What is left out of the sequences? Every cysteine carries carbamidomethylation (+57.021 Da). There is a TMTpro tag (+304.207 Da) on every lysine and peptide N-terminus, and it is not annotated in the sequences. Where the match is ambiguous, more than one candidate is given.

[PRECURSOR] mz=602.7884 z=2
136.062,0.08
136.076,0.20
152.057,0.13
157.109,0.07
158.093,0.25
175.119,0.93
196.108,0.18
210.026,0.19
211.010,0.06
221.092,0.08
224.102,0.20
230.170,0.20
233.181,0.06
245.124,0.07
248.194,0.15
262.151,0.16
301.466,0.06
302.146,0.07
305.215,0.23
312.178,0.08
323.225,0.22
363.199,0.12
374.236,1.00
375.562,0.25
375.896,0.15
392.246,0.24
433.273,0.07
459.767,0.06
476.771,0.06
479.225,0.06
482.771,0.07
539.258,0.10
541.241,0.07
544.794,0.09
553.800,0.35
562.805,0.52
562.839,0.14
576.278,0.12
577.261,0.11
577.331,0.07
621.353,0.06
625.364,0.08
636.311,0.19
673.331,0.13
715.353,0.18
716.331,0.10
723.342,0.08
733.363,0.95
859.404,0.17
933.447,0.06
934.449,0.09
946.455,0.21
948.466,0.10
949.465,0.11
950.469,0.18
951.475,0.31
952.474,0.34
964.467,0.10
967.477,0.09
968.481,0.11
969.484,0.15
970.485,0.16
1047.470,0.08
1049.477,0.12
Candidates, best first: {"S[Phospho]PPGYGSR": "99%"}
Mods: phosphorylation on S1
Formula: C43[13C]7H79N12[15N]2O18P
Calculated monoisotopic mass: 1203.5610 Da
Intensity explained: 35%
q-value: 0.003
Protein: Histone RNA hairpin-binding protein (Slbp, P97440)
Annotation: 175.119 [y1+] | 262.151 [y2+] | 539.258 [y5+] | 636.311 [y6+] | 733.363 [y7+] | 723.342 [b4+] | 157.109 [y1-H2O+] | 158.093 [y1-NH3+] | 245.124 [y2-NH3+] | 302.146 [y3-NH3+] | 715.353 [y7-H2O+] | 716.331 [y7-NH3+] | 625.364 [b4-H3PO4+] | 553.800 [p-H3PO4++] | 136.076 [Imm-Y] | 305.215 [cleaved tag]

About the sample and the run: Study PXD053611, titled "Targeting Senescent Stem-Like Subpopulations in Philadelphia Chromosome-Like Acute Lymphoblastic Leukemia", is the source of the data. The origin of the sample is Mus musculus. Recorded for this sample: run type: fraction series; material: leukemia cells from xenograft; health: CRLF2-rearranged Ph-like B-cell acute lymphoblastic leukemia; treatment: ruxolitinib in vivo; extract: TiO2 phosphopeptide enrichment; mixed channels: ruxolitinib 0, 3, 7, 28, 56 days in two xenograft models; fraction: 19. Digestion was done with trypsin. The measurements used Q Exactive HF as the mass spectrometer and HCD for fragmentation.